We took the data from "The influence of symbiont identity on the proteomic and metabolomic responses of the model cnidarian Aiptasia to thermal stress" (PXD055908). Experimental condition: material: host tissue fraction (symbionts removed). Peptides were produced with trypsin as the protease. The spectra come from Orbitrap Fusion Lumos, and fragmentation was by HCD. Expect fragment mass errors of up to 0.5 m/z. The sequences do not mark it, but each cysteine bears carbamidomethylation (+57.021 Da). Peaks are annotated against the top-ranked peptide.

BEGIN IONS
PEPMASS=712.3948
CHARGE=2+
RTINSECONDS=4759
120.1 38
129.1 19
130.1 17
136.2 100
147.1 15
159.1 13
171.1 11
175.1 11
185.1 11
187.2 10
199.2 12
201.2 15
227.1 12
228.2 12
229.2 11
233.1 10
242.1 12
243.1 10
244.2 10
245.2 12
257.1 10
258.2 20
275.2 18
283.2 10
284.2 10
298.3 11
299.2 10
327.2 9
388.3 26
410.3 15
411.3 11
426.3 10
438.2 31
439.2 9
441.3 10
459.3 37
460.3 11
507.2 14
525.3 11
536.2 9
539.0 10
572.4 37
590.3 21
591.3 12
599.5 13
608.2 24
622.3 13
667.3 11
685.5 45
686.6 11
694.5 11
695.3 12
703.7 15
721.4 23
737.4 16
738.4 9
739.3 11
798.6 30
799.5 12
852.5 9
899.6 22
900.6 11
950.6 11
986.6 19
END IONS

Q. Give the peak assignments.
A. 147.1 y1 +K, 388.3 y3 +LQ, 459.3 y4 +A, 572.4 y5 +L, 685.5 y6 +L, 798.6 y7 +L, 899.6 y8 +T, 986.6 y9 +S, 438.2 b3 +(-17.03)-QYY, 525.3 b4 +S, 739.3 b6 +TL, 852.5 b7 +L, 129.1 y1-H2O, 507.2 b4-H2O, 608.2 b5-H2O, 721.4 b6-H2O, 410.3 a3, 257.1 b2-H2O or y2-H2O, 258.2 b2-NH3 or y2-NH3, 275.2 y2 or b2, 703.7 precursor-H2O++, 136.2 immonium Y, 439.2 b3 isotope, 460.3 y4 isotope, 686.6 y6 isotope, 799.5 y7 isotope, 900.6 y8 isotope

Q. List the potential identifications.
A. {"(-17.03)-QYYSTLLLALQK": 0.99}

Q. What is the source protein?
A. FAS1 domain-containing protein (A0A913XT28), residues 189 to 200.

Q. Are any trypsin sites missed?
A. Count: 0.